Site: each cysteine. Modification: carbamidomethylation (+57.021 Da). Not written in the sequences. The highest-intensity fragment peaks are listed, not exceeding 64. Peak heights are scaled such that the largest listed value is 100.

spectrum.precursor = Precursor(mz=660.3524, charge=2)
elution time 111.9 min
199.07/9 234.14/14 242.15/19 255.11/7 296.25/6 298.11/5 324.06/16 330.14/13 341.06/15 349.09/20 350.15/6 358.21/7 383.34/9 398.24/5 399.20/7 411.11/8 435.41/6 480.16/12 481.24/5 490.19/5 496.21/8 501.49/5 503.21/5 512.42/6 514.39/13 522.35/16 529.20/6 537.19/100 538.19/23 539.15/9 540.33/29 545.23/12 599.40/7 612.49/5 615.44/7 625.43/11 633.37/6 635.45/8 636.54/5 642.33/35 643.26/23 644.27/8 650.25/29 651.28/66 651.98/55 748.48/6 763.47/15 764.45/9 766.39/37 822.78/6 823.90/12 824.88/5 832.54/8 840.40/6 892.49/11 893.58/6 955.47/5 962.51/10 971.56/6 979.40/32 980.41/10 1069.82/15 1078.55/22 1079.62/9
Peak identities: 234.14 -> y2; 349.09 -> y3; 480.16 -> y4; 537.19 -> y5; 650.25 -> y6; 763.47 -> y7; 892.49 -> y8; 979.40 -> y9; 490.19 -> y9^2; 1078.55 -> y10; 242.15 -> b2; 341.06 -> b3; 840.40 -> b8; 971.56 -> b9; 324.06 -> b3-NH3; 411.11 -> b4-NH3; 766.39 -> b7-NH3; 529.20 -> a5; 642.33 -> a6; 651.28 -> parent-H2O^2; 350.15 -> y3 isotope; 538.19 -> y5 isotope; 764.45 -> y7 isotope; 893.58 -> y8 isotope; 980.41 -> y9 isotope; 1079.62 -> y10 isotope
Candidates, best first: {"QLVSELIGMDSK": "99%"}
Molecular formula: C56H98N14O20S
Calculated monoisotopic mass: 1318.6803 Da
Mass error: +7.6 ppm
Explained intensity: 58%
Bonds covered: 9 of 11
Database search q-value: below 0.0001
Species: Escherichia coli
Residues the ladder does not order: Q1-L2, S11-K12

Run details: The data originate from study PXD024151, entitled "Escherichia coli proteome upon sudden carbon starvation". The specimen is from Escherichia coli. Cleavage enzyme: trypsin. Measured on LTQ Orbitrap Elite (CID). Fragment tolerance: 0.5 m/z.